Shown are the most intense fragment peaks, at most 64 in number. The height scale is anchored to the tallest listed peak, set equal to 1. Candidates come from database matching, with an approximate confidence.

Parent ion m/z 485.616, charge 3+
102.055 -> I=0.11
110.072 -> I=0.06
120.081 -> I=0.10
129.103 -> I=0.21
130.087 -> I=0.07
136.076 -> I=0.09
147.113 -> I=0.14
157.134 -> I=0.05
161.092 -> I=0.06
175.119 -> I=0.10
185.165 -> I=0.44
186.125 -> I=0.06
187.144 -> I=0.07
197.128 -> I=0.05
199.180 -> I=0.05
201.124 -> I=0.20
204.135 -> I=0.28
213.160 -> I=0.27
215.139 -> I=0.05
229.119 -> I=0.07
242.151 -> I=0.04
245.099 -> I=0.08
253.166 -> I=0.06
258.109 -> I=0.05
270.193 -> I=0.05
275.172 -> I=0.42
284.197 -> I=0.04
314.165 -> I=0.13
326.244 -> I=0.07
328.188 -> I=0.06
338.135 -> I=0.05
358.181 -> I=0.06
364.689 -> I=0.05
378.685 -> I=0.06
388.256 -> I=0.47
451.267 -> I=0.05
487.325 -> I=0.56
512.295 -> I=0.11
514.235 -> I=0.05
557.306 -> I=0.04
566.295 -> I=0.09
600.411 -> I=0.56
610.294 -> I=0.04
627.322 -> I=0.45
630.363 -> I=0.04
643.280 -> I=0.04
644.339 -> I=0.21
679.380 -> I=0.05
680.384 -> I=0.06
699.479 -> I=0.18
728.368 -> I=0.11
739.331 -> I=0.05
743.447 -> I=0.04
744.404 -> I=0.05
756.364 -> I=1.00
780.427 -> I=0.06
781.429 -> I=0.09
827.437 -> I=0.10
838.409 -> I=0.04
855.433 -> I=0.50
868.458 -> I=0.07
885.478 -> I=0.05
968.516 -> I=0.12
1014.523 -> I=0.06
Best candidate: IRQNDEVIVLAGK, probability 99%
Modified residues: none
Molecular formula: C63H111N19O20
Calculated mass: 1453.8253 Da
Explained intensity: 69%
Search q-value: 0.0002
Protein: Large ribosomal subunit protein uL24 (rplX, Q9KNZ5)
Residues: 5-17
Species: Vibrio cholerae
Precursor neutral mass: 1453.826 Da
Residues the ladder does not order: I1-R2, Q3-N4
Fragment annotation:
102.055 -> I=0.11 [Imm-E]
110.072 -> I=0.06 [?]
120.081 -> I=0.10 [?]
129.103 -> I=0.21 [y1-H2O]
130.087 -> I=0.07 [y1-NH3]
136.076 -> I=0.09 [?]
147.113 -> I=0.14 [y1]
157.134 -> I=0.05 [?]
161.092 -> I=0.06 [?]
175.119 -> I=0.10 [?]
185.165 -> I=0.44 [?]
186.125 -> I=0.06 [y2-H2O]
187.144 -> I=0.07 [?]
197.128 -> I=0.05 [?]
199.180 -> I=0.05 [?]
201.124 -> I=0.20 [int(EV-CO)]
204.135 -> I=0.28 [y2]
213.160 -> I=0.27 [?]
215.139 -> I=0.05 [?]
229.119 -> I=0.07 [int(EV)]
242.151 -> I=0.04 [int(LAG)]
245.099 -> I=0.08 [?]
253.166 -> I=0.06 [b2-NH3]
258.109 -> I=0.05 [?]
270.193 -> I=0.05 [b2]
275.172 -> I=0.42 [y3]
284.197 -> I=0.04 [int(VLA)]
314.165 -> I=0.13 [b5^2+]
326.244 -> I=0.07 [int(IVL)]
328.188 -> I=0.06 [?]
338.135 -> I=0.05 [?]
358.181 -> I=0.06 [?]
364.689 -> I=0.05 [?]
378.685 -> I=0.06 [b6^2+]
388.256 -> I=0.47 [y4]
451.267 -> I=0.05 [?]
487.325 -> I=0.56 [y5]
512.295 -> I=0.11 [b4]
514.235 -> I=0.05 [int(RQND)]
557.306 -> I=0.04 [?]
566.295 -> I=0.09 [?]
600.411 -> I=0.56 [y6]
610.294 -> I=0.04 [b5-NH3]
627.322 -> I=0.45 [b5]
630.363 -> I=0.04 [?]
643.280 -> I=0.04 [?]
644.339 -> I=0.21 [?]
679.380 -> I=0.05 [?]
680.384 -> I=0.06 [?]
699.479 -> I=0.18 [y7]
728.368 -> I=0.11 [a6]
739.331 -> I=0.05 [?]
743.447 -> I=0.04 [?]
744.404 -> I=0.05 [?]
756.364 -> I=1.00 [b6]
780.427 -> I=0.06 [?]
781.429 -> I=0.09 [?]
827.437 -> I=0.10 [a7]
838.409 -> I=0.04 [b7-NH3]
855.433 -> I=0.50 [b7]
868.458 -> I=0.07 [?]
885.478 -> I=0.05 [?]
968.516 -> I=0.12 [b8]
1014.523 -> I=0.06 [?]
Likely co-fragmented peptide: LVDIEQISTTHAK [z=3] - 213.16 [b2], 328.19 [b3], 557.31 [y5], 644.34 [y6], 885.48 [y8], 1014.52 [y9]

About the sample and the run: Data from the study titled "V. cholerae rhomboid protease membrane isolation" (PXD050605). Biological source: Vibrio cholerae O1 biovar El Tor str. N16961. Conditions of this sample: strain: N16961; material: membrane fraction; fraction: gel band 10. The digest was prepared with trypsin. The mass spectrometer used for acquisition was Orbitrap Fusion Lumos.